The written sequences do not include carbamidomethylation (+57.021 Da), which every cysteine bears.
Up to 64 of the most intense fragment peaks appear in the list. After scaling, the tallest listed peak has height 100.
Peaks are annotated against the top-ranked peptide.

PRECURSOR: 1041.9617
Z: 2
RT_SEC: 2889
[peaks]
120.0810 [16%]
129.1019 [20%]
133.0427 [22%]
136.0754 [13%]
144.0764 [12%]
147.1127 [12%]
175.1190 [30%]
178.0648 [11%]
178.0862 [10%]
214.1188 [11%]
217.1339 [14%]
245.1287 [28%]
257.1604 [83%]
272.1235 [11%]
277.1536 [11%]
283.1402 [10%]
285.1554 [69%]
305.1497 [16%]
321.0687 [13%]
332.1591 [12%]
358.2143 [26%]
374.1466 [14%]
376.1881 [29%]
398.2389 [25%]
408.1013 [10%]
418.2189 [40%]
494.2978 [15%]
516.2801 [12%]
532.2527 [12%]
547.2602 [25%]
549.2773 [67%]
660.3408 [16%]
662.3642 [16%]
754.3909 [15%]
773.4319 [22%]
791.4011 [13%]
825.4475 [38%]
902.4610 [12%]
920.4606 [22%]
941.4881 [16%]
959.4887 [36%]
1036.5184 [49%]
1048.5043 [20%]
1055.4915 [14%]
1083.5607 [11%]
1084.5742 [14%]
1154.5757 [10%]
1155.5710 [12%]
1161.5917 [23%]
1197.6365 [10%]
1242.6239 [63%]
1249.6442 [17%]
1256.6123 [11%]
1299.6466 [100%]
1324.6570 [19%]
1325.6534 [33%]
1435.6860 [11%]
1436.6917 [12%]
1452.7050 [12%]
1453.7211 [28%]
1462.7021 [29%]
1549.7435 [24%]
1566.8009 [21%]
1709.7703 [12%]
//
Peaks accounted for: y(1) +R (175.1190), y(3) +GW (418.2189), y(4) +E (547.2602), y(5) +L (660.3408), y(6) +L (773.4319), y(7) +E (902.4610), y(8) +G (959.4887), y(10) +PW (1242.6239), y(11) +G (1299.6466), y(12) +Y (1462.7021), y(13) +S (1549.7435), y(14) +C (1709.7703), b(3) +GGV (214.1188), b(4) +C (374.1466), y(8)-H2O (941.4881), CCS internal (408.1013), C(cam) immonium (133.0427), Y immonium (136.0754)
Proposed sequence: GGVCCSYGPWGELLEGWR
Estimated confidence: 0.99
Modified residues: only the fixed ones; Molecular formula: C92H131N25O27S2; Calculated mass: 2081.9088 Da; Error: +0.0 ppm; Explained intensity: 34%; Bonds covered: 13 of 17; Observed mass: 2081.909 Da; Stretches of unproven order: G1-V3, P9-W10, G16-W17

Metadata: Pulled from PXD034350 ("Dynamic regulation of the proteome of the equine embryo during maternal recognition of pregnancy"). Source species: Equus caballus. The sample: material: embryo (conceptus). Digestion: trypsin. Instrument: Q Exactive HF, HCD.